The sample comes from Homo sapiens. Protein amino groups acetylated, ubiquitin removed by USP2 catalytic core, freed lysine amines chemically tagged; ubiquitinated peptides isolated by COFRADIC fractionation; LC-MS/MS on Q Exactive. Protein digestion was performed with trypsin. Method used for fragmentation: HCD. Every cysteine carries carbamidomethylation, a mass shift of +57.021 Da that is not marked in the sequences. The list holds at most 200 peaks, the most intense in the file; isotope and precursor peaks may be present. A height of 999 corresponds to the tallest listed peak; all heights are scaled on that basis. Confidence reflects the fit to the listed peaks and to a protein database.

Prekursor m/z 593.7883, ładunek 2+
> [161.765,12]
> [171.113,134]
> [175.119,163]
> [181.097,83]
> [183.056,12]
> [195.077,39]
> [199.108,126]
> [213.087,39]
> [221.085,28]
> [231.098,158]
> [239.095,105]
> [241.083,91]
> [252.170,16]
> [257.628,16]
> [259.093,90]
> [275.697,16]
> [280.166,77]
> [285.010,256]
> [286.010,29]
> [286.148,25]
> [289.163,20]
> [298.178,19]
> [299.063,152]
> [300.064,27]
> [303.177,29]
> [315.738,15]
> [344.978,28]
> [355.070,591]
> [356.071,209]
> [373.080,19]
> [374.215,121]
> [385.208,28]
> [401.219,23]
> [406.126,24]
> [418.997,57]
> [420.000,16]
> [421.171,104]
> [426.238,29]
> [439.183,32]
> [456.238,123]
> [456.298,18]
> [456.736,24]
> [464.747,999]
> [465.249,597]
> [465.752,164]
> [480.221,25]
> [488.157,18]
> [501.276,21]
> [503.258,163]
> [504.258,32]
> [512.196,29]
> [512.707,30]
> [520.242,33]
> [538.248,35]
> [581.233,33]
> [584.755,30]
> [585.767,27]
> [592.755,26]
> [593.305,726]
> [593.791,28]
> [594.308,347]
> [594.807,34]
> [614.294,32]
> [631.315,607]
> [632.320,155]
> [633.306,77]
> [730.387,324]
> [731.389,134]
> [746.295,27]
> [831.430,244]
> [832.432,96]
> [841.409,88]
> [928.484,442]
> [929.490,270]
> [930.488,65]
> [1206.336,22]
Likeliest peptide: EEPTVQQ[Deamidated]AQR (confidence 99%)
PTMs: deamidation on Q7 | Molecular formula: C48H79N15O20 | Monoisotopic mass: 1185.5626 Da | Precursor error: -0.4 ppm | Share of listed intensity explained: 62% | Backbone bonds with an ion: 8 of 9 | Protein: Lethal(3)malignant brain tumor-like protein 3 (L3MBTL3, Q96JM7) | Protein positions: 659-668 | Neutral mass: 1185.562 Da | Residues the ladder does not order: none
Assignments: 171.113 = PT-CO internal, 175.119 = y1, 181.097 = PT-H2O internal, 199.108 = PT internal, 231.098 = a2, 241.083 = b2-H2O, 259.093 = b2, 280.166 = PTV-H2O internal, 286.148 = y2-NH3, 298.178 = PTV internal, 303.177 = y2, 374.215 = y3, 426.238 = PTVQ internal, 439.183 = b4-H2O, 456.238 = y8-NH3(2+), 456.736 = y8-NH3(2+) isotope, 464.747 = y8(2+), 465.249 = y8(2+) isotope, 465.752 = y8(2+) 2nd isotope, 503.258 = y4, 504.258 = y4 isotope, 538.248 = b5-H2O, 593.791 = prec(2+), 614.294 = y5-NH3, 631.315 = y5, 632.320 = y5 isotope, 730.387 = y6, 731.389 = y6 isotope, 831.430 = y7, 832.432 = y7 isotope, 928.484 = y8, 929.490 = y8 isotope, 930.488 = y8 2nd isotope